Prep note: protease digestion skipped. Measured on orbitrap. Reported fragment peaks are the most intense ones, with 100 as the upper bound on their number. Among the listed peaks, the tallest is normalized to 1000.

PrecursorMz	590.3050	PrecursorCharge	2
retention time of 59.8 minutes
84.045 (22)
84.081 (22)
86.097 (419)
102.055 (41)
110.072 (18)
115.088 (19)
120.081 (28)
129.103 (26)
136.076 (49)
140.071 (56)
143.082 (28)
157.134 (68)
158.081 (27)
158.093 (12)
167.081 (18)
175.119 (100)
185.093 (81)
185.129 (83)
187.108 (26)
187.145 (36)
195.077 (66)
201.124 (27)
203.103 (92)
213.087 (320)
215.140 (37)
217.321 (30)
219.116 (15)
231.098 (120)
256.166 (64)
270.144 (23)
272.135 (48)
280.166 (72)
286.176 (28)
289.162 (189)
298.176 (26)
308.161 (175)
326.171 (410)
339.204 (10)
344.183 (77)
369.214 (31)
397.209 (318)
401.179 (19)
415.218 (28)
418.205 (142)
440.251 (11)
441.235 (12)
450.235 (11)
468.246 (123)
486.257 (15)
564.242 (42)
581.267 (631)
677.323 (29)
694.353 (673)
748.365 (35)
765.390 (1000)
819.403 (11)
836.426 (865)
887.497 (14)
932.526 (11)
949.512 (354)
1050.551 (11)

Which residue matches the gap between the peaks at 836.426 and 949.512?
The spacing of 113.086 matches leucine or isoleucine (L/I), whose residue mass is 113.084.

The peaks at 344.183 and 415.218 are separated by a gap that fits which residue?
The interval measures 71.035 and matches alanine (A), residue mass 71.037.

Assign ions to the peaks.
* 84.045 = Imm-E-H2O
* 86.097 = Imm-L/I
* 102.055 = a1
* 115.088 = int AA-CO
* 136.076 = Imm-Y
* 143.082 = int AA
* 157.134 = int LA-CO
* 158.093 = y1-NH3
* 175.119 = y1
* 185.129 = int LA
* 187.145 = int TL-CO
* 203.103 = a2
* 213.087 = b2-H2O
* 215.140 = int TL
* 231.098 = b2
* 256.166 = int LAA
* 272.135 = y2-NH3
* 286.176 = int TLA
* 289.162 = y2
* 326.171 = b3-H2O
* 344.183 = b3
* 397.209 = b4-H2O
* 401.179 = y3-NH3
* 415.218 = b4
* 418.205 = y3
* 468.246 = b5-H2O
* 486.257 = b5
* 564.242 = y4-NH3
* 581.267 = y4
* 677.323 = y5-NH3
* 694.353 = y5
* 748.365 = y6-NH3
* 765.390 = y6
* 819.403 = y7-NH3
* 836.426 = y7
* 949.512 = y8
* 1050.551 = y9

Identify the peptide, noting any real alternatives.
  ETLAALYENR (very high)

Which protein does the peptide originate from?
Formin-1 (FMN1, Q68DA7), residues 1088 to 1097.